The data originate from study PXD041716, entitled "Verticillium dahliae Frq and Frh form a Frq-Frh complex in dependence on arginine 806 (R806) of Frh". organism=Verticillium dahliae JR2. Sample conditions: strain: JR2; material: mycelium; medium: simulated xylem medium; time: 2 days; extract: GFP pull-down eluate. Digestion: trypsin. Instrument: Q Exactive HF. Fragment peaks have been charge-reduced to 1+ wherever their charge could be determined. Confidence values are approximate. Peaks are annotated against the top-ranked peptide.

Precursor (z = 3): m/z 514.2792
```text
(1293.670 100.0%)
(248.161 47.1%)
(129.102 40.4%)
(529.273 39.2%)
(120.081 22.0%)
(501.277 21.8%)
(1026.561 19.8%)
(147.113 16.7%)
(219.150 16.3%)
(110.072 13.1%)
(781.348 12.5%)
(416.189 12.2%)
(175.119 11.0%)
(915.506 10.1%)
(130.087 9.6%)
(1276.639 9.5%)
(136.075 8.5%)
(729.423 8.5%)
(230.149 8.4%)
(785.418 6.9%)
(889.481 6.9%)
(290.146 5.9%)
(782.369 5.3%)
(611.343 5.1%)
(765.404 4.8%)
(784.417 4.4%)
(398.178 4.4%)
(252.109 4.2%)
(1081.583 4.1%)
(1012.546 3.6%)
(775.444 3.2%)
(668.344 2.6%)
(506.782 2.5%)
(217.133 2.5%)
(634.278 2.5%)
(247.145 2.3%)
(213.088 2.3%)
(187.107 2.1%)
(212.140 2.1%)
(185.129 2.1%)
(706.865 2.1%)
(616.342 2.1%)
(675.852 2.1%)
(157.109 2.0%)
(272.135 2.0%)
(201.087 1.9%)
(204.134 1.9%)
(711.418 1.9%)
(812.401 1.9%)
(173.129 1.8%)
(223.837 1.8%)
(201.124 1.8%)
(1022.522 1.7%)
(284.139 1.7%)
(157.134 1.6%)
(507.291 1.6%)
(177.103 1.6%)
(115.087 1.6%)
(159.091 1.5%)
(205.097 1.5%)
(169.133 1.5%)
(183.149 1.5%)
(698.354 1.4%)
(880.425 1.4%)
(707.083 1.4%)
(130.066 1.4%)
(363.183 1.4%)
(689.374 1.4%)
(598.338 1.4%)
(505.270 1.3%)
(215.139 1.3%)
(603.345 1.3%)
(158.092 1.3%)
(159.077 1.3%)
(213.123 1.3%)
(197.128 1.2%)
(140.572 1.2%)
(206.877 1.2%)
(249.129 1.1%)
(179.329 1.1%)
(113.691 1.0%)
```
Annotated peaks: 147.113 [y1], 248.161 [y2], 363.183 [y3], 616.342 [y5], 729.423 [y6], 915.506 [y7], 506.782 [y8²⁺], 272.135 [b2], 416.189 [b4], 529.273 [b5], 812.401 [b7], 1081.583 [b9], 1293.670 [b11], 129.102 [y1-H2O], 130.087 [y1-NH3], 230.149 [y2-H2O], 711.418 [y6-H2O], 398.178 [b4-H2O], 1276.639 [b11-NH3], 501.277 [a5], 173.129 [SL-CO internal], 201.124 [SL internal], 213.088 [PD internal], 284.139 [PW internal], 765.404 [PWLRPD internal], 159.091 [W immonium]
Rank 1: RDGSLPWLRPDTK
Reliability: near certain
PTMs: none
Monoisotopic mass: 1539.8158 Da
Precursor error: -0.0 ppm
Explained intensity: 63%
Backbone bonds with an ion: 10 of 12
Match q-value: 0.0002
Measured neutral mass: 1539.816 Da
Order taken from the database: R1-D2, G3-S4